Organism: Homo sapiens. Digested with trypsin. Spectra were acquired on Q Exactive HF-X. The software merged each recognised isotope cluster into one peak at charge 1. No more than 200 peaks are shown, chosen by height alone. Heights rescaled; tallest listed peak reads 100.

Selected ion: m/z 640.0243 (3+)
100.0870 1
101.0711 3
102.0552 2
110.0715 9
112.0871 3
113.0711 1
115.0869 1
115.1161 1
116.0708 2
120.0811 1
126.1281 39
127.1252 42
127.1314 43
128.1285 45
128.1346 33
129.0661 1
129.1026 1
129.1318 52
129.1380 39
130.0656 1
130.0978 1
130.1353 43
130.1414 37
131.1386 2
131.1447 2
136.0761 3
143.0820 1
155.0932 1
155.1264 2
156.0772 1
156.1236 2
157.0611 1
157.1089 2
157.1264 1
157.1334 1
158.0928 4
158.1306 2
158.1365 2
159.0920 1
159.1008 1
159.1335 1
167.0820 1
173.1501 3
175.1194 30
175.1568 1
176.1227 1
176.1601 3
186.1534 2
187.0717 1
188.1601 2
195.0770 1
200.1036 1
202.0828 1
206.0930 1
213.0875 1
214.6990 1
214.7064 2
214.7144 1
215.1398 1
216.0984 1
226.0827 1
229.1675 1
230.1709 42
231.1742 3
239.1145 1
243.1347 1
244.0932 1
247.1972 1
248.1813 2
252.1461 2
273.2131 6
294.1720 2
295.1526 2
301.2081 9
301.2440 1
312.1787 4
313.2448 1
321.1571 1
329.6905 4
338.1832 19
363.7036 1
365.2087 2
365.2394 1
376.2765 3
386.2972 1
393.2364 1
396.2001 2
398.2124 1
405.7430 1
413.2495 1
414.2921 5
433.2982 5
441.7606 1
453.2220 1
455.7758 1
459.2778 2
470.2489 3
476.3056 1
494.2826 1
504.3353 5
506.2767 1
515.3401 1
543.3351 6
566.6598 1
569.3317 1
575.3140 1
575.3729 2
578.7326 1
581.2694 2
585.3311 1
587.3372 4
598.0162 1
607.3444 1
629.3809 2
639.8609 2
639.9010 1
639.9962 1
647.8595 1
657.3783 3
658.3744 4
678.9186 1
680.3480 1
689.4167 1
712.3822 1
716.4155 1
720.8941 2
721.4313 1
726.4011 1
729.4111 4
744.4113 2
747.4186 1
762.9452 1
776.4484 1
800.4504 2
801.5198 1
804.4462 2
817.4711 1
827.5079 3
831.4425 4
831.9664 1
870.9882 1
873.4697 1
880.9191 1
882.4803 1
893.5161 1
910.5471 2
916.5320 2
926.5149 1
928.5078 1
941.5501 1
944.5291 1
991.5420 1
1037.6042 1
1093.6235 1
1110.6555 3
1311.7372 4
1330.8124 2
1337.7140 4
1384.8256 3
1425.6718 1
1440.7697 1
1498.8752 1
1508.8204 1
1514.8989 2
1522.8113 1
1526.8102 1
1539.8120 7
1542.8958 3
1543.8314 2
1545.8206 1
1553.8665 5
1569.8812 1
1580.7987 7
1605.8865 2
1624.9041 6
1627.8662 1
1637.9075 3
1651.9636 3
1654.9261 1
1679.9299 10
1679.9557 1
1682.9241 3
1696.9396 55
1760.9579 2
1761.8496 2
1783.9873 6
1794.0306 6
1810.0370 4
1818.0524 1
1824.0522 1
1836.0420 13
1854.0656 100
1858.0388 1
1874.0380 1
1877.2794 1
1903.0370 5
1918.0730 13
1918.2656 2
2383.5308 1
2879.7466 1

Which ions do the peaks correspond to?
y1 at 175.12, y2 at 312.18, y4 at 470.25, y5 at 827.51, b1 at 301.21, b2 at 414.29, b3 at 543.34, b4 at 657.38, b5 at 744.41, b6 at 831.44, b7 at 944.53, y1-H2O at 157.11, y1-NH3 at 158.09, y2-NH3 at 295.15, y3-NH3 at 396.20, y4-NH3 at 453.22, y5-NH3^2 at 405.74, y6-CH4SO at 910.55, y8-CH4SO at 1110.66, y10-CH4SO at 1311.74, y12-CH4SO at 1553.87, b5-H2O at 726.40, b7-H2O at 926.51, b9-CH4SO at 1384.83, b11-CH4SO at 1542.90, b12-CH4SO at 1679.96, a1 at 273.21, a2 at 386.30, a3 at 515.34, a4 at 629.38, a5 at 716.42, a7 at 916.53, p at 1918.07, immonium E at 102.06, immonium H at 110.07, immonium R-NH3 at 112.09, tag ion at 230.17, reporter at 126.13, reporter at 127.13, reporter at 127.13, reporter at 128.13, reporter at 128.13, reporter at 129.13, reporter at 129.14, reporter at 130.14, reporter at 130.14, reporter at 131.14, reporter at 131.14, y1 13C at 176.12, tag ion 13C at 231.17

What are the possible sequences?
[+229.1629]-ALENSSLM[+15.9949]K[+229.1629]GTHR (near certain)